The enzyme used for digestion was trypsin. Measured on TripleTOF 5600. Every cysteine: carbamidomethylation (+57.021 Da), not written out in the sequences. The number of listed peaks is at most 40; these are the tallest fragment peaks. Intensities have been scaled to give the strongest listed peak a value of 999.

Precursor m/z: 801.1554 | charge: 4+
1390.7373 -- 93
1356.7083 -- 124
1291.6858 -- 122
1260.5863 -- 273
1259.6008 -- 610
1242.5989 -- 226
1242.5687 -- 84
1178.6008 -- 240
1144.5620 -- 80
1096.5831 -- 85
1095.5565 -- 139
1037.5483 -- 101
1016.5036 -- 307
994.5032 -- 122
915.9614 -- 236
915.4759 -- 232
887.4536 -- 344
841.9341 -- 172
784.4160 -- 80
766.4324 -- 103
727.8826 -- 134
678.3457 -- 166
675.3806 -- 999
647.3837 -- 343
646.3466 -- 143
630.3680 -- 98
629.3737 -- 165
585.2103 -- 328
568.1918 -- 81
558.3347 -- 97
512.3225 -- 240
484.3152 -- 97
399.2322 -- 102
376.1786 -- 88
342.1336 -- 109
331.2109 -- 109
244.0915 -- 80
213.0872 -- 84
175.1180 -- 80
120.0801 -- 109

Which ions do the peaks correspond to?
675.3806 b5; 1259.6008 b10; 887.4536 b7; 647.3837 a5; 585.2103 int. PDEQD; 1016.5036 b8; 1178.6008 y11-CH4SO; 512.3225 b4; 915.4759 y16(2+); 1242.5989 y11; 841.9341 y15(2+); 678.3457 y12(2+); 629.3737 y6; 646.3466 y12-CH4SO(2+); 1095.5565 y10; 727.8826 y13(2+); 994.5032 y9; 1291.6858 y12-CH4SO; 120.0801 imm F; 331.2109 y3; 766.4324 y7; 399.2322 b3; 558.3347 y5; 213.0872 int. PD; 1242.5687 b10-NH3; 175.1180 y1; 244.0915 int. QD; 1144.5620 b9; 784.4160 y14(2+)

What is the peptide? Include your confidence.
LRELYPDEQDLFDIVLM(+15.99)TNNHAQVGVR - 0.99